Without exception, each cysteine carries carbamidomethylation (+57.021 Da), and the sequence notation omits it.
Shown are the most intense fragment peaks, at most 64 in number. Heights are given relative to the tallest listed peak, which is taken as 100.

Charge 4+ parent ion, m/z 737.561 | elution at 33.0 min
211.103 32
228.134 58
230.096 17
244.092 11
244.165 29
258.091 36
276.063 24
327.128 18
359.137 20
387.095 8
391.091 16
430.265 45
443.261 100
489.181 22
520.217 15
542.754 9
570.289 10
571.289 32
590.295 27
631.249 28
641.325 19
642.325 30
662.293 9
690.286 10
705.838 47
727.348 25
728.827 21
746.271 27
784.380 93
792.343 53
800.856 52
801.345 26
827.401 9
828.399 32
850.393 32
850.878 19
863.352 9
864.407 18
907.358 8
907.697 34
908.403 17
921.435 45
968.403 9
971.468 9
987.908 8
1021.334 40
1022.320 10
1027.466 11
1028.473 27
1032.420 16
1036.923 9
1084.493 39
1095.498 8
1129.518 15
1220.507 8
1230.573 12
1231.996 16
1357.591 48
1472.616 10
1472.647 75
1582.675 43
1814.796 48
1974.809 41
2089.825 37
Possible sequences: {"LNPCTSGQDCDVQDCIYGHHCPSVK": "99%"}
Chemical formula: C119H183N37O43S4; Backbone bonds with an ion: 15 of 24; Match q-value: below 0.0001; Protein: C3H1-type domain-containing protein (SMACR_07226, A0A8S8ZRD7); Position in protein: 430-454; Protein's organism: Sordaria macrospora; Observed mass: 2946.215 Da; Residues whose order the peaks leave open: L1-N2, P3-C4, T5-Q8, C15-I16, P22-K25
Assigned peaks: 228.134 is b2; 230.096 is PC-CO internal; 244.092 is QD internal; 258.091 is PC internal; 276.063 is DC internal; 359.137 is PCT internal; 391.091 is DCD internal; 430.265 is y4; 542.754 is y9^2; 590.295 is y5; 631.249 is PCTSGQ internal; 727.348 is y6; 792.343 is y13-NH3^2; 800.856 is y13^2; 850.393 is y14^2; 864.407 is y7; 907.358 is y23^3; 921.435 is y8; 987.908 is y16^2; 1036.923 is y17-NH3^2; 1084.493 is y9; 1231.996 is y21^2; 1357.591 is y11; 1472.647 is y12; 1582.675 is y13-H2O; 1814.796 is y15; 1974.809 is y16; 2089.825 is y17

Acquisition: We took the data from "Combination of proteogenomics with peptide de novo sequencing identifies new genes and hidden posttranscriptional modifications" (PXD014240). The sample was taken from Sordaria macrospora. Proteins were proteolysed with trypsin.